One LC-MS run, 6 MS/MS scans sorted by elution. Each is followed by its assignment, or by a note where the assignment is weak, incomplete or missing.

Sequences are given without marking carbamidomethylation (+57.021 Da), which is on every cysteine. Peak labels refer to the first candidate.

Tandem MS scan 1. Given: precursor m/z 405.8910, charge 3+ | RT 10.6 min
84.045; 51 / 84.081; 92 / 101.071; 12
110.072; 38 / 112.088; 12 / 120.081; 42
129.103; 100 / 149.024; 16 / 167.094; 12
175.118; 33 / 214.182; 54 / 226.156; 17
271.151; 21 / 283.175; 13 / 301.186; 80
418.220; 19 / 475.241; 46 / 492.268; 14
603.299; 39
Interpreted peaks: y3 (301.186), b2 (271.151), b3 (418.220), b4 (475.241), b5 (603.299), y1-H2O (129.103), y3-H2O (283.175), Imm-Q-NH3 (84.045), Imm-K-NH3 (84.081), Imm-Q (101.071), Imm-R-NH3 (112.088), Imm-F (120.081)
Putative peptide: RNFGQSPKPGK
Posterior probability: 0.90
Competing matches: -
PTMs: none | Backbone bonds with an ion: 5 of 10 | Protein: RRM domain-containing protein (DPMN_105258, A0A9D4H975) | Location: 47-57

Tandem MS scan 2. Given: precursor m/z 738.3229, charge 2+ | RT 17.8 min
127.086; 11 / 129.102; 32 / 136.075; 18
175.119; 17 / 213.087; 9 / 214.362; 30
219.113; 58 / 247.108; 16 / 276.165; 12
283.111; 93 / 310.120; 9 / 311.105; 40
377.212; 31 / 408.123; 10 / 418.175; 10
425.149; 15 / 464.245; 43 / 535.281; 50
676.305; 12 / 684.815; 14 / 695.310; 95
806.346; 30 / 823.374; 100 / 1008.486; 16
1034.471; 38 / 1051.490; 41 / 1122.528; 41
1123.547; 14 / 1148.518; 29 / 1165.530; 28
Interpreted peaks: none
Putative peptide: unassigned

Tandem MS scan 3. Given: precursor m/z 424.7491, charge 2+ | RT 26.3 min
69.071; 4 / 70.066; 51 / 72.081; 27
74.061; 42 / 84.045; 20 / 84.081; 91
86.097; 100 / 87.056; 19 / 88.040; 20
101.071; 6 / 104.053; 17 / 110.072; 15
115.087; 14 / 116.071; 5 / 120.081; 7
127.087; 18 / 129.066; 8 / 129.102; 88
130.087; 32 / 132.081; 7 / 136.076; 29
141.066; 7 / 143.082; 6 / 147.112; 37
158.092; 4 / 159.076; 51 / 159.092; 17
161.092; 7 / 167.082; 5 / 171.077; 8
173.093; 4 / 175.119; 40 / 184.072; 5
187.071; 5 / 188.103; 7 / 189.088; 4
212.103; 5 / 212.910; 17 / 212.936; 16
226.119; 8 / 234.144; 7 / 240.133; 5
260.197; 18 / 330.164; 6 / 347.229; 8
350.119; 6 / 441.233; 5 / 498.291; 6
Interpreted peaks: none
Putative peptide: no reliable match

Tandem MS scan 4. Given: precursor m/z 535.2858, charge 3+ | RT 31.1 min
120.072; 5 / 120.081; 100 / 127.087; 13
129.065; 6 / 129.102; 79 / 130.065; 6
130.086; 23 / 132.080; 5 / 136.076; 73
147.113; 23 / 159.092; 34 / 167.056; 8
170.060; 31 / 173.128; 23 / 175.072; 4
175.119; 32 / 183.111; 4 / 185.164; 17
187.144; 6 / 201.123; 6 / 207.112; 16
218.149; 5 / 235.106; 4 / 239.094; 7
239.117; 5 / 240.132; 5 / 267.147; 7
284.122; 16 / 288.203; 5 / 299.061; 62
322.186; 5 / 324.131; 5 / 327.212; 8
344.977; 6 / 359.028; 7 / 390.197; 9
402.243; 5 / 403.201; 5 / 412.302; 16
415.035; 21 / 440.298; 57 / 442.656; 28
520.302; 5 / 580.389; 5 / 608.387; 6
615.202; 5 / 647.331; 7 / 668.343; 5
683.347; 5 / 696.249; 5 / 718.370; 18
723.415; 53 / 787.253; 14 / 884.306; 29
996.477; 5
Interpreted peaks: y1 (147.113), y3 (390.197), y5 (647.331), y6 (718.370), y8 (996.477), b3 (327.212), b4 (440.298), b6 (608.387), b7 (723.415), y1-H2O (129.102), y1-NH3 (130.086), a4 (412.302), a6 (580.389), PAD internal (284.122), Imm-Y (136.076)
Putative peptide: RGLLPADYAEKNEK
Posterior probability: 0.99
Competing matches: -
PTMs: none | Backbone bonds with an ion: 8 of 13 | Protein: RHD domain-containing protein (DPMN_026816, A0A9D4LVX5) | Location: 1161-1174

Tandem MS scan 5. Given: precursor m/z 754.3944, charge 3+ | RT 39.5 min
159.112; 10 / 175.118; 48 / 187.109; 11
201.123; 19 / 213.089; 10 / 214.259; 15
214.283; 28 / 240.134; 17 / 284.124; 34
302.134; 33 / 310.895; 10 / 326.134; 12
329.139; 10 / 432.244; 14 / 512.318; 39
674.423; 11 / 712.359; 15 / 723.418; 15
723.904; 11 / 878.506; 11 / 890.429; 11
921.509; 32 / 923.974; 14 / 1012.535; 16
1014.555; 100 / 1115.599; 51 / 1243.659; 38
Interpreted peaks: y1 (175.118), y6 (674.423), y9 (1014.555), y10 (1115.599), y11 (1243.659), y17++ (923.974), b2 (187.109), b3 (302.134), b3-H2O (284.124), a2 (159.112), IS internal (201.123)
Putative peptide: VSDISSTAEKQTPNETTVVVR
Posterior probability: 0.90
Competing matches: -
PTMs: none | Backbone bonds with an ion: 8 of 20 | Protein: G-protein coupled receptors family 1 profile domain-containing protein (DPMN_134071, A0A9D4FUX4) | Location: 244-264

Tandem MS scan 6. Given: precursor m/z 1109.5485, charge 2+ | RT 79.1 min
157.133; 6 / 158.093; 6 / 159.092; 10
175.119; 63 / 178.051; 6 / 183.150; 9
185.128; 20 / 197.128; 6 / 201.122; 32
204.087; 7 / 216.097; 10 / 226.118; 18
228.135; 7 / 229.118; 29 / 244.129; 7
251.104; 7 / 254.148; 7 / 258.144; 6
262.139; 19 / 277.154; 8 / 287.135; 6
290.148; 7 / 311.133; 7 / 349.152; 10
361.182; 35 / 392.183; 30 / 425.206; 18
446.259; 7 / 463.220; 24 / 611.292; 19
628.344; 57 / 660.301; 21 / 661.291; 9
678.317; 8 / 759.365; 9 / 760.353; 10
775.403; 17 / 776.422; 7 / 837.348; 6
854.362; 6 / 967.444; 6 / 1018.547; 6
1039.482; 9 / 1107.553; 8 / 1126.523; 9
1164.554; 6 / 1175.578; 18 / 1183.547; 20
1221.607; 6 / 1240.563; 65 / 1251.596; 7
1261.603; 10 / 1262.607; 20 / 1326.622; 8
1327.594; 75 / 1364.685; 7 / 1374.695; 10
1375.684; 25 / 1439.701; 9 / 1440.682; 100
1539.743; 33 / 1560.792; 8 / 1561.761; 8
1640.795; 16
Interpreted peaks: none
Putative peptide: not identified

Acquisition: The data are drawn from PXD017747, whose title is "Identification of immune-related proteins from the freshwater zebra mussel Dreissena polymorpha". This sample is of Dreissena polymorpha origin. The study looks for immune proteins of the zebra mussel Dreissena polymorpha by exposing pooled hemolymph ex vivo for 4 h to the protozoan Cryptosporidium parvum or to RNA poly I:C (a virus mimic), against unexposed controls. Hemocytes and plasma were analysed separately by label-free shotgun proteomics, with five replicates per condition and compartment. For digestion, trypsin was used. The measurements were made on Q Exactive HF.